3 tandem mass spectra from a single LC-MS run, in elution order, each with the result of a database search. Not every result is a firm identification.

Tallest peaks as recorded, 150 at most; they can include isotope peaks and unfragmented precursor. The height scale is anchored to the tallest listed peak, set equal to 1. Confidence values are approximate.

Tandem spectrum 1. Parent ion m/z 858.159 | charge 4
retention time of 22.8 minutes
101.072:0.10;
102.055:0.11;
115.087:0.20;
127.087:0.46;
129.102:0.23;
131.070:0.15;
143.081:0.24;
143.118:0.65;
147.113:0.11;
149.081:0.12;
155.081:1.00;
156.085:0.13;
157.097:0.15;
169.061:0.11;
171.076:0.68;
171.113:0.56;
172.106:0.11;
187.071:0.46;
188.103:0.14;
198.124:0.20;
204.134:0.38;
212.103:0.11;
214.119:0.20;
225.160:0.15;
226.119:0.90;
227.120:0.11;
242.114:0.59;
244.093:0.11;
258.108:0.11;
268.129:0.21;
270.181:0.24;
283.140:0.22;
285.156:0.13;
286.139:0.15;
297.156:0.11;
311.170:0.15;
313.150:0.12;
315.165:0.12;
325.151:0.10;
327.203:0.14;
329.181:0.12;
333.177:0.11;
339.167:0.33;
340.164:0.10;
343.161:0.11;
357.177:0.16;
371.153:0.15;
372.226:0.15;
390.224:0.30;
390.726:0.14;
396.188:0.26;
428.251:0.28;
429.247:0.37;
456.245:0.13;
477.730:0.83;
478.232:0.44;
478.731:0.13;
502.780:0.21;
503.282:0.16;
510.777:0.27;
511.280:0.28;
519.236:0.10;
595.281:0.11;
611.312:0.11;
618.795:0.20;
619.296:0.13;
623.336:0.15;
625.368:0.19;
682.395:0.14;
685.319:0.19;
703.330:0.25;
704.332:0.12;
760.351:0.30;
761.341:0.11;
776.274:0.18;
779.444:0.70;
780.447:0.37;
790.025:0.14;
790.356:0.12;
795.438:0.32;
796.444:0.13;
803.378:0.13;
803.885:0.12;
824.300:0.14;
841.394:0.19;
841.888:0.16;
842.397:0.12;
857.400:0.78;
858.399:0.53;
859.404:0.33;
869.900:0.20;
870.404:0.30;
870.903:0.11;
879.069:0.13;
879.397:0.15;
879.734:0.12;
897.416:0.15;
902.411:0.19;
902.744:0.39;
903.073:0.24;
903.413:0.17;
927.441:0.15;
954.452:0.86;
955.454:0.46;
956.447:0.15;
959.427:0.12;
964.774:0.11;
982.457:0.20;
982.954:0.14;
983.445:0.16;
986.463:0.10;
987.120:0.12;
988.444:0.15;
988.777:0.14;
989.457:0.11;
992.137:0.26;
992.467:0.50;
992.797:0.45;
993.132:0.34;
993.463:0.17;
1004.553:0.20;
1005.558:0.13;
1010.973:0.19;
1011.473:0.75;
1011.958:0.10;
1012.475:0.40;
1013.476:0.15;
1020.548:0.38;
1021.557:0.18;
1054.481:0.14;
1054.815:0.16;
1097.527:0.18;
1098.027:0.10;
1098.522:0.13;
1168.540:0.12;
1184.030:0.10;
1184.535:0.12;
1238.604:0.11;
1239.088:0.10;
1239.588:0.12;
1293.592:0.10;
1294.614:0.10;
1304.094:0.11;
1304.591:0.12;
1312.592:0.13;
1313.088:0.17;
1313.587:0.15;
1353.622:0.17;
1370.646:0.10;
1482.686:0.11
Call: GLVGEP[Oxidation]GPAGSKGESGNKGEPGSAGPQGPPGPSGEEGK
P(correct): 0.25
Not ruled out: -
Precursor neutral mass: 3428.607 Da
Annotation:
imm(Q) 101.07
imm(E) 102.06
y1-H2O+ 129.10
a2+ 143.12
y1+ 147.11
b2+ 171.11
y2+ 204.13
int. GPA 226.12
int. GPA isotope 227.12
int. PGS 242.11
int. P[Oxidation]GP 268.13
b3+ 270.18
int. GPQ 283.14
int. VGE 286.14
int. PAGS 313.15
y3-H2O+ 315.17
b4+ 327.20
y3+ 333.18
int. P[Oxidation]GPA 339.17
int. GPQG 340.16
y7-H2O++ 343.16
int. P[Oxidation]GPAG 396.19
a5+ 428.25
b5+ 456.25
y10++ 477.73
y10++ isotope 478.23
y10++ 2nd isotope 478.73
y5+ 519.24
y13++ 618.80
y13++ isotope 619.30
y7-H2O+ 685.32
y7+ 703.33
y7+ isotope 704.33
y8+ 760.35
y18++ 803.38
y18++ isotope 803.89
y10+ 954.45
y10+ isotope 955.45
y33+++ 992.14
y33+++ isotope 992.47
y33+++ 2nd isotope 992.80
y33+++ 3rd isotope 993.13
y11+ 1011.47
y11+ isotope 1012.48
y11+ 2nd isotope 1013.48
b25++ 1097.53
b25++ isotope 1098.03
b25++ 2nd isotope 1098.52

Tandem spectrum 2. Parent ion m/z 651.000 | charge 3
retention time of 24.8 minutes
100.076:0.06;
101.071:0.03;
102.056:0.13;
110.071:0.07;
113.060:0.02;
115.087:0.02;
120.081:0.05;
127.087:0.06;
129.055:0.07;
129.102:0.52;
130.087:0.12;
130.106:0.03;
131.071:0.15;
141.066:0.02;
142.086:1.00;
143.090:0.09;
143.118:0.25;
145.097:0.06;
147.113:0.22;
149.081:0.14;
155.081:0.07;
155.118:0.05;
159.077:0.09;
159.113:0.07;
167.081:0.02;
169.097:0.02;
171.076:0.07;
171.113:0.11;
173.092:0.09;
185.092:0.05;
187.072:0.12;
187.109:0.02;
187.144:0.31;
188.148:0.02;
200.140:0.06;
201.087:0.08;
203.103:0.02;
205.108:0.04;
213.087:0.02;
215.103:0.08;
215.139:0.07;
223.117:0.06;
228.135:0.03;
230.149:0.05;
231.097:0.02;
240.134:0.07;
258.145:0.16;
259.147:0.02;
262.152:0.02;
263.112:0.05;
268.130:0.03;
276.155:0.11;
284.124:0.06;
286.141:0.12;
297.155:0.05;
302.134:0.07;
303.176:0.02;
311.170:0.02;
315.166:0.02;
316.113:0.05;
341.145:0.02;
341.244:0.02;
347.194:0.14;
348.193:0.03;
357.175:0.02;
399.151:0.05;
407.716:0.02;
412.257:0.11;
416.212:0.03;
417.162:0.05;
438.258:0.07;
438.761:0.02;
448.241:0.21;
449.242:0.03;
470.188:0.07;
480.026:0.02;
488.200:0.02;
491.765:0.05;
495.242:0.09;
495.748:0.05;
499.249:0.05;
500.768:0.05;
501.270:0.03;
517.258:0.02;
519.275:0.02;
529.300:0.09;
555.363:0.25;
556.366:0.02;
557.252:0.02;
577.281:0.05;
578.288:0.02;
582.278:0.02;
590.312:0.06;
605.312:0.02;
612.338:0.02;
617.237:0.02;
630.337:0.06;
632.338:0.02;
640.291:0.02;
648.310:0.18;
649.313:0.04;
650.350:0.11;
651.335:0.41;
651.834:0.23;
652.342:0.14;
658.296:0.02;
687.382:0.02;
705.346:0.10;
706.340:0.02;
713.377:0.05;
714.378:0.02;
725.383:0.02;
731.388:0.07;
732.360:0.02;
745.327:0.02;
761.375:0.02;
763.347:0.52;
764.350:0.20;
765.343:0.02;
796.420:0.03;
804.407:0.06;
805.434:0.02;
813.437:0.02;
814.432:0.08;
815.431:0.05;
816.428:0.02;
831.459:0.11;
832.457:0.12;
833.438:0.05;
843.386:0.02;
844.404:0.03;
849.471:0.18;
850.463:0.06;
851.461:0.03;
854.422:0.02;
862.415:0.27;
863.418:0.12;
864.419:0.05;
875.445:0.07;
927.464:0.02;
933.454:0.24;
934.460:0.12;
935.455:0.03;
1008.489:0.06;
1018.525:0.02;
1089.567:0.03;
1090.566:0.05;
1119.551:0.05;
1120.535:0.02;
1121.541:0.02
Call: TLKGETTTK[Carboxymethyl]AVDAETAEK
P(correct): 0.75
Not ruled out: -
Precursor neutral mass: 1949.978 Da
Annotation:
imm(E) 102.06
y1-H2O+ 129.10
y1-NH3+ 130.09
y1-H2O+ isotope 130.11
y1+ 147.11
a2+ 187.14
a2+ isotope 188.15
b2+ 215.14
y2-H2O+ 258.15
y2-H2O+ isotope 259.15
y2+ 276.16
int. AET-H2O 284.12
int. AVD 286.14
int. KGE-H2O 297.16
int. AET 302.13
int. KGE 315.17
int. DAE 316.11
y3+ 347.19
int. AVDA 357.18
b8-H2O++ 407.72
int. KGET 416.21
int. DAET 417.16
y4+ 448.24
y4+ isotope 449.24
b9-H2O++ 500.77
b9-H2O++ isotope 501.27
b5+ 529.30
y5+ 577.28
y5+ isotope 578.29
b6-H2O+ 612.34
b6+ 630.34
y6+ 648.31
y6+ isotope 649.31
b7-H2O+ 713.38
b7-H2O+ isotope 714.38
b7+ 731.39
y7-H2O+ 745.33
y7+ 763.35
y7+ isotope 764.35
b8-H2O+ 814.43
b8-H2O+ isotope 815.43
b8-H2O+ 2nd isotope 816.43
b8+ 832.46
y8-H2O+ 844.40
y8+ 862.42
y8+ isotope 863.42
y8+ 2nd isotope 864.42
y9+ 933.45
y9+ isotope 934.46
y9+ 2nd isotope 935.46
b9+ 1018.53
b10+ 1089.57
y10+ 1119.55

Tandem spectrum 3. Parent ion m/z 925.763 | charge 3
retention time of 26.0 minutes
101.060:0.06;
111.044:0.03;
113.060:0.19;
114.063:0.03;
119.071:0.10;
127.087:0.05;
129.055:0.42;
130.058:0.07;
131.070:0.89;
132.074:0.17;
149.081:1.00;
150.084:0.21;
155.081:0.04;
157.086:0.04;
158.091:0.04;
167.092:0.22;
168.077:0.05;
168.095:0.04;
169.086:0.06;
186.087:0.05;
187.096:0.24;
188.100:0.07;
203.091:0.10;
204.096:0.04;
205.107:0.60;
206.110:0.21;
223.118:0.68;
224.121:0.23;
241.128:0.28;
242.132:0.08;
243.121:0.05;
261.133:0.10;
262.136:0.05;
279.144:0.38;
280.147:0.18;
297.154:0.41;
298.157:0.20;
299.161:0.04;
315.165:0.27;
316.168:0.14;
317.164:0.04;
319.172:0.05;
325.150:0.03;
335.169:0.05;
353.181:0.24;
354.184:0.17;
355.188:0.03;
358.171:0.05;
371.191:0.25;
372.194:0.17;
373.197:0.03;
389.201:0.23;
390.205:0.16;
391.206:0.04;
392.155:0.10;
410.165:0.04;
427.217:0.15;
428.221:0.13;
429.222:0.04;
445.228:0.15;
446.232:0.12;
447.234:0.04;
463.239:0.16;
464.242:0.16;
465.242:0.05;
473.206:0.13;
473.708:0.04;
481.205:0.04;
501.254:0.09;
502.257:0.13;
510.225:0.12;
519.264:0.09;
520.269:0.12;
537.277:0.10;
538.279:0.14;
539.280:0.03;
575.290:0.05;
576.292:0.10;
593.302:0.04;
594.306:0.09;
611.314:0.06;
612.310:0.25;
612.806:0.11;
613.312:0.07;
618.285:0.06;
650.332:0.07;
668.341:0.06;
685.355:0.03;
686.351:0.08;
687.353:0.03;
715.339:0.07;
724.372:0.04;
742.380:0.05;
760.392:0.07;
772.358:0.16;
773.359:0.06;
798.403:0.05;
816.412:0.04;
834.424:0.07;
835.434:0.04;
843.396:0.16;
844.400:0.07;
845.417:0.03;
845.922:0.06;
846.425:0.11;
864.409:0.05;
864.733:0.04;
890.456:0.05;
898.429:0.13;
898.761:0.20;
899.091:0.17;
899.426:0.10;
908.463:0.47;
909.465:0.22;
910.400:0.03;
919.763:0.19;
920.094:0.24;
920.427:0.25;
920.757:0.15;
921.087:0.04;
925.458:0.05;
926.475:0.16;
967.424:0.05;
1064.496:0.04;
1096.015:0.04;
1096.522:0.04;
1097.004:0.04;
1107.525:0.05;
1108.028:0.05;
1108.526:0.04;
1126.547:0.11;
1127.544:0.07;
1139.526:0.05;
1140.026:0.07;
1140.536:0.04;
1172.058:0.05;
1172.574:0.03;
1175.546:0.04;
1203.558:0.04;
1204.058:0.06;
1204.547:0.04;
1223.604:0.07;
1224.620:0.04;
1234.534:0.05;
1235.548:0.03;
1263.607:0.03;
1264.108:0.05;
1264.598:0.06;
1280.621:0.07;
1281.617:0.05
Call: QGPSGASGERGPP[Oxidation]GPM[Oxidation]GPP[Oxidation]GLAGPP[Oxidation]GESGR
P(correct): 0.20
Not ruled out: QGPSGASGERGPP[Oxidation]GP[Oxidation]MGPP[Oxidation]GLAGPP[Oxidation]GESGR, probability 0.10
Same sequence; the site is what is uncertain.
Precursor neutral mass: 2774.267 Da
Annotation (best match):
b2-H2O+ 168.08
b2+ 186.09
y3+ 319.17
y7++ 358.17
b5-NH3+ 410.17
b6-NH3+ 481.21
y13++ 612.31
y13++ isotope 612.81
y13++ 2nd isotope 613.31
y6+ 618.29
y7+ 715.34
y8+ 772.36
y8+ isotope 773.36
y9+ 843.40
y9+ isotope 844.40
b20++ 910.40
precursor-H2O+++ 919.76
precursor-H2O+++ isotope 920.09
precursor-H2O+++ 2nd isotope 920.43
precursor-H2O+++ 3rd isotope 920.76
b11-NH3+ 967.42
y23++ 1096.02
y23++ isotope 1096.52
y24-CH4SO++ 1107.53
y24-CH4SO++ isotope 1108.03
y24-CH4SO++ 2nd isotope 1108.53
y12+ 1126.55
y12+ isotope 1127.54
y24++ 1139.53
y24++ isotope 1140.03
y24++ 2nd isotope 1140.54
y26++ 1203.56
y26++ isotope 1204.06
y13+ 1223.60
b14-NH3+ 1234.53
b14-NH3+ isotope 1235.55
y14-NH3+ 1263.61
y14+ 1280.62
y14+ isotope 1281.62

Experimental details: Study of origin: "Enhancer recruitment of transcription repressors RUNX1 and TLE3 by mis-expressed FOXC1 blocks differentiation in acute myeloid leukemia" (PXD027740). In terms of species, the sample is from Homo sapiens. Cells double crosslinked (DSG, formaldehyde), nuclear lysate sonicated, immunoprecipitated with FOXC1 or IgG on Protein G Dynabeads, on-bead trypsin digestion, C18 cleanup; Dionex UltiMate 3000 nanoLC with Q Exactive, full MS 70K, HCD MS2 35K; SequestHT search. Experimental condition: clinical group: acute myeloid leukemia; treatment: IgG isotype control pull-down; extract: RIME immunoprecipitate. Proteolysis was carried out with trypsin. Spectra were recorded on Q Exactive using HCD fragmentation.